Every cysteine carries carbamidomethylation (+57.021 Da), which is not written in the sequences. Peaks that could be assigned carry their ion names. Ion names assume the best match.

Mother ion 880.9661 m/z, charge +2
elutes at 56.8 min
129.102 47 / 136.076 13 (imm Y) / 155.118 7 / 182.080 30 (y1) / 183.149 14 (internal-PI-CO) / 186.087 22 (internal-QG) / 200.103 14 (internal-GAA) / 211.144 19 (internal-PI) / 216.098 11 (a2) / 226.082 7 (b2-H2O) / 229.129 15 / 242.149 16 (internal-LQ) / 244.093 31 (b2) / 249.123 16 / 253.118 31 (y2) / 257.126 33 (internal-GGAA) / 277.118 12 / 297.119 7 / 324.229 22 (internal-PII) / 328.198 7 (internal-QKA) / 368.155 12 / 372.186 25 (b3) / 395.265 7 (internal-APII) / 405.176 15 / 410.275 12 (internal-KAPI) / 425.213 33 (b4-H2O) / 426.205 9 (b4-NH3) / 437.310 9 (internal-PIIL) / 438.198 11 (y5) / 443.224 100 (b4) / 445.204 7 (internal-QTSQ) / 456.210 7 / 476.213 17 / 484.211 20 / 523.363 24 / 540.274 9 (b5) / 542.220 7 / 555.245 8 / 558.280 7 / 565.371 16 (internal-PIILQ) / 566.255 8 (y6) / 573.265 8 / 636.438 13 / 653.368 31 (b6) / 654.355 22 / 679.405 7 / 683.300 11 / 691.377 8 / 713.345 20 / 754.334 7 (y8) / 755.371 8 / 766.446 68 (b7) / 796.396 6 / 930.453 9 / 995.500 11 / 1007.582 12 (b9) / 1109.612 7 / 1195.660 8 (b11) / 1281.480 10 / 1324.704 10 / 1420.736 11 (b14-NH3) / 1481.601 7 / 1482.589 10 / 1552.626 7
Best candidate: DQKAPIILQTSQGGAAY
Match confidence: 0.99
Not ruled out: nothing close
Elemental formula: C77H125N21O26 | Error: +4.1 ppm | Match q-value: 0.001 | Protein match: Fructose-bisphosphate aldolase (SMACR_08213, A0A8S8ZDL3) | Location: 53-69 | Taxon: Sordaria macrospora | Measured neutral mass: 1759.918 Da | Specificity: one end was not made by the enzyme | Residues whose order the peaks leave open: D1-Q2, L8-Q9, T10-S11, G13-A15

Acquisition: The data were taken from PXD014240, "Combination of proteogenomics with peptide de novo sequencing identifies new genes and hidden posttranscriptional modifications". The material is from Sordaria macrospora. Experimental condition: strain: R19027 (wild type); genotype: wild type; genome: PRJNA391581; material: mycelium; time: 7 days; medium: BMM liquid medium; method: trypsin digestion, pH 8. Cleavage enzyme: trypsin.